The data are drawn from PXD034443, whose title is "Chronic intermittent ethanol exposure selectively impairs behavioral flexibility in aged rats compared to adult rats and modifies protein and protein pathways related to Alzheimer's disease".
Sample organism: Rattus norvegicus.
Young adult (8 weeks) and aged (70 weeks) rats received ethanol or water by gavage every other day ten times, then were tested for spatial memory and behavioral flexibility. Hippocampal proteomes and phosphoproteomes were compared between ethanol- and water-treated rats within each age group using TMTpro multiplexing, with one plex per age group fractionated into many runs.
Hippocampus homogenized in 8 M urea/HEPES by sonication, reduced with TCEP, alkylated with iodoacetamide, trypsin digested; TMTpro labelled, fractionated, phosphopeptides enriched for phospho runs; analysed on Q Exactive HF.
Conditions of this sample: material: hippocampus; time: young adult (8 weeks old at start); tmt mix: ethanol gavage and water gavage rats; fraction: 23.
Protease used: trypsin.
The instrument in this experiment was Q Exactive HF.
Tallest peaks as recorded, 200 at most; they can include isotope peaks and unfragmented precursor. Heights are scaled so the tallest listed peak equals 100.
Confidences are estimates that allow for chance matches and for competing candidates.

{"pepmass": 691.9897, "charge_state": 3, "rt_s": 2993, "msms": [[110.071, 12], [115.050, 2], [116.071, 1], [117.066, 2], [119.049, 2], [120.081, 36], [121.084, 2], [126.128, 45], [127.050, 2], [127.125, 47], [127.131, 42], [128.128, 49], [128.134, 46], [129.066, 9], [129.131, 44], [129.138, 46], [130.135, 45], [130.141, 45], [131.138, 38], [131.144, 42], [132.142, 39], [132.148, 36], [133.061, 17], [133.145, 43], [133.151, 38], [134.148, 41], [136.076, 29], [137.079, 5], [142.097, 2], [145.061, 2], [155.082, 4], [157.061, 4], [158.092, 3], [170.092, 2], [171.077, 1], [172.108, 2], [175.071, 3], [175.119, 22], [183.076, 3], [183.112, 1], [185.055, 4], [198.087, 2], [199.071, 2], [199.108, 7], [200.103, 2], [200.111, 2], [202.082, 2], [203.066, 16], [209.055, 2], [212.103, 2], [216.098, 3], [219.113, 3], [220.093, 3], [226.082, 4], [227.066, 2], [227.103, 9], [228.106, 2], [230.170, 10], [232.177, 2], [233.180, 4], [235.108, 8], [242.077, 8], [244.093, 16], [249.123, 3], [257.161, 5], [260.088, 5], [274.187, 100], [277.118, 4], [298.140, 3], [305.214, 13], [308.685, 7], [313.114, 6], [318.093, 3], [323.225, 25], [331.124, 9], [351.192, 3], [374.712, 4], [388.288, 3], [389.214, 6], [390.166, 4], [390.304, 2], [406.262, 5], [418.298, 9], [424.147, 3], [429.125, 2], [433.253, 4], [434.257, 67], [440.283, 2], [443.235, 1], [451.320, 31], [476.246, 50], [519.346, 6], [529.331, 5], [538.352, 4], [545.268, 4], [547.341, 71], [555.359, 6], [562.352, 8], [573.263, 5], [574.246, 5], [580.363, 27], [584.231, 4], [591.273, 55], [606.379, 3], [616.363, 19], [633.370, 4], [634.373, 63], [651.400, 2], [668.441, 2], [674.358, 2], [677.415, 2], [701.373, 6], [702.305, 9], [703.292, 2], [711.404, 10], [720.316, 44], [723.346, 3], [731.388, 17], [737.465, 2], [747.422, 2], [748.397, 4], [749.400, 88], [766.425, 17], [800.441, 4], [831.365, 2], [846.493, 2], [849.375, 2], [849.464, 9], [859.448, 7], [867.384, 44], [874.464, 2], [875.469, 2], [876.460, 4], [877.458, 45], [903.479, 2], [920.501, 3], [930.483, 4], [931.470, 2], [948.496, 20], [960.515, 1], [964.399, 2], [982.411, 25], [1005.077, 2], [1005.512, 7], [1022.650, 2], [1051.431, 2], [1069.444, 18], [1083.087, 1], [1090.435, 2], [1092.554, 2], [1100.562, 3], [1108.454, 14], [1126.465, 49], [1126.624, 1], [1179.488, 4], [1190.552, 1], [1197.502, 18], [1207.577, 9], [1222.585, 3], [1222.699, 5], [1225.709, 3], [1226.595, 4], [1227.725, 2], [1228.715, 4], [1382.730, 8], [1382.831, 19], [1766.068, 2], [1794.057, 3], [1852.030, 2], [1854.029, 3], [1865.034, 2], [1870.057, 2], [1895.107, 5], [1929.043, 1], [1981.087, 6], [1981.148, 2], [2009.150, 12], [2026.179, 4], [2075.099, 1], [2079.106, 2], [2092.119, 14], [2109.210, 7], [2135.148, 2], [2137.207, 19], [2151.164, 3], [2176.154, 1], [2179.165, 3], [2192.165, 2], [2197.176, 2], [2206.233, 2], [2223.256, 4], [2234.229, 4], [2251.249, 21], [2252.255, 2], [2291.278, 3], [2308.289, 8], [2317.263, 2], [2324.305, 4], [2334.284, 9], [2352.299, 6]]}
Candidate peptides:
1) (tmtpro)-ELSDQAGSDFEN(deam)SDVR (0.99)
Chemical formula: C79[13C]7H133N21[15N]2O36
Calculated monoisotopic mass: 2072.9459 Da
Precursor error: +0.7 ppm
Backbone bonds with an ion: 15 of 15
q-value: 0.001
Order taken from the database: none
Fragment matches: 117.066 = GS-CO internal; 120.081 = immonium F; 121.084 = immonium F+i; 126.128 = reporter; 127.050 = GS-H2O internal; 127.125 = reporter; 127.131 = reporter; 128.128 = reporter; 128.134 = reporter; 129.066 = AG internal; 129.131 = reporter; 129.138 = reporter; 130.135 = reporter; 130.141 = reporter; 131.138 = reporter; 131.144 = reporter; 132.142 = reporter; 132.148 = reporter; 133.145 = reporter; 133.151 = reporter; 134.148 = reporter; 145.061 = GS internal; 158.092 = y1-NH3; 172.108 = QA-CO internal; 175.071 = SD-CO internal; 175.119 = y1; 185.055 = SD-H2O internal; 198.087 = AGS-H2O internal; 200.103 = QA internal; 203.066 = SD internal; 216.098 = AGS internal; 242.077 = GSD-H2O internal; 244.093 = DQ internal; 249.123 = FE-CO internal; 257.161 = y2-NH3; 260.088 = GSD internal; 274.187 = y2; 277.118 = FE internal; 305.214 = intact tag; 313.114 = SDQ-H2O internal; 318.093 = N(deam)SD internal; 331.124 = SDQ internal; 389.214 = y3; 406.262 = a1; 434.257 = b1; 476.246 = y4; 519.346 = a2; 529.331 = b2-H2O; 547.341 = b2; 573.263 = y5-H2O; 574.246 = y5-NH3; 591.273 = y5; 606.379 = a3; 616.363 = b3-H2O; 634.373 = b3; 702.305 = y6-H2O; 703.292 = y6-NH3; 720.316 = y6; 731.388 = b4-H2O; 749.400 = b4; 849.375 = y7-H2O; 849.464 = a5; 859.448 = b5-H2O; 867.384 = y7; 877.458 = b5; 920.501 = a6; 930.483 = b6-H2O; 931.470 = b6-NH3; 948.496 = b6; 964.399 = y8-H2O; 982.411 = y8; 1005.512 = b7; 1051.431 = y9-H2O; 1069.444 = y9; 1092.554 = b8; 1108.454 = y10-H2O; 1126.465 = y10; 1179.488 = y11-H2O; 1190.552 = b9-NH3; 1197.502 = y11; 1207.577 = b9